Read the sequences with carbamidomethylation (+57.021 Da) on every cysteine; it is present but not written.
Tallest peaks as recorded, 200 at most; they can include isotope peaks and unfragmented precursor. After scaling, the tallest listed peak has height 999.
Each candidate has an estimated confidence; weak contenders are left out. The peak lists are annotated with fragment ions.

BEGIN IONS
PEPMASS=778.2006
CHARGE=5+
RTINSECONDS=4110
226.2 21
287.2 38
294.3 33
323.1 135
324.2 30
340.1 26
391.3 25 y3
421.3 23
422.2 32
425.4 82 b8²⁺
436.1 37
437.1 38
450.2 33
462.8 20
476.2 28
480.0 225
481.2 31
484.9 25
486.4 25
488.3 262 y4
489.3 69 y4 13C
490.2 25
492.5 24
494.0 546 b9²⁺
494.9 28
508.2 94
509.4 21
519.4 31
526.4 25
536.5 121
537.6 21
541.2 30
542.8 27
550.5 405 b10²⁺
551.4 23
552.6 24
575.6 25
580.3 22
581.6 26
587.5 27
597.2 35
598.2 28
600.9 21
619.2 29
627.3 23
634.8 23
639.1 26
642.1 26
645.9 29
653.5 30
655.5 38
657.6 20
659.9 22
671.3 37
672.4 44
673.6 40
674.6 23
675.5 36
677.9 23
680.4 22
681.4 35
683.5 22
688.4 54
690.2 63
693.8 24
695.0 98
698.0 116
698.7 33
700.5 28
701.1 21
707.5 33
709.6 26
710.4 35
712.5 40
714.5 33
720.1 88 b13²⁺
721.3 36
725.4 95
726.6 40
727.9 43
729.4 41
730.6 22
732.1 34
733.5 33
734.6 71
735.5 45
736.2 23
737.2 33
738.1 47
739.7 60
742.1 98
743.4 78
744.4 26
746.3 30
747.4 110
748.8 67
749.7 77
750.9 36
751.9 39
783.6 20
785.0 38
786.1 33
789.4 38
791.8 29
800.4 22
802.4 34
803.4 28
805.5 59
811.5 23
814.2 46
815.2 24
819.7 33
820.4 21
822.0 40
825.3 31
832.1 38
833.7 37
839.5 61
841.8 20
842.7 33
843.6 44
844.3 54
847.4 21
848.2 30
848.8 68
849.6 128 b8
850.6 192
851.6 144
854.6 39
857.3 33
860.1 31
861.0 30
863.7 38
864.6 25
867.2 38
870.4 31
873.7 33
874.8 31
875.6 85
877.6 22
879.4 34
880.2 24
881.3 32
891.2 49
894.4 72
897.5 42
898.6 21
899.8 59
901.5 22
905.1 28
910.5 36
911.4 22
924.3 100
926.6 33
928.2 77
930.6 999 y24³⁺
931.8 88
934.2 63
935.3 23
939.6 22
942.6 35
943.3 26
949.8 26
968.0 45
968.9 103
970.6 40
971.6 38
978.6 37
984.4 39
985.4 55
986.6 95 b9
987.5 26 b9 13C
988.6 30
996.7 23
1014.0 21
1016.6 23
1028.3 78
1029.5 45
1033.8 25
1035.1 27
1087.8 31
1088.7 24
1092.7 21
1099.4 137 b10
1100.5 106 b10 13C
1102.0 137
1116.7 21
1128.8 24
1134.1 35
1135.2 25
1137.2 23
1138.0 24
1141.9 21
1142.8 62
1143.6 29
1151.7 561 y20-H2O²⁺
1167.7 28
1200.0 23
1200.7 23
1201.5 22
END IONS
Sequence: DAQHARVAHIPIEEKQEDSEKEGNIKEAFVPPKF [near certain]
Mass error: +0.4 ppm; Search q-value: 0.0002; Source protein: Sulfite reductase [NADPH] subunit beta (sir1, Q1K9C2); Protein's organism: Schizosaccharomyces pombe; Neutral mass: 3885.967 Da; Residues whose order the peaks leave open: D1-A8, P11-E13, E14-V30, P32-F34

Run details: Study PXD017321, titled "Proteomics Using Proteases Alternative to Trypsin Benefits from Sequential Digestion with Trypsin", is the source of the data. The sample comes from Schizosaccharomyces pombe OY26. Experimental condition: strain: oy26; material: whole cell lysate; extract: in-gel digest with AspN. The proteins were cleaved with Asp-N. These are CID spectra acquired on LTQ Orbitrap Elite. Expect fragment mass errors of up to 0.5 m/z.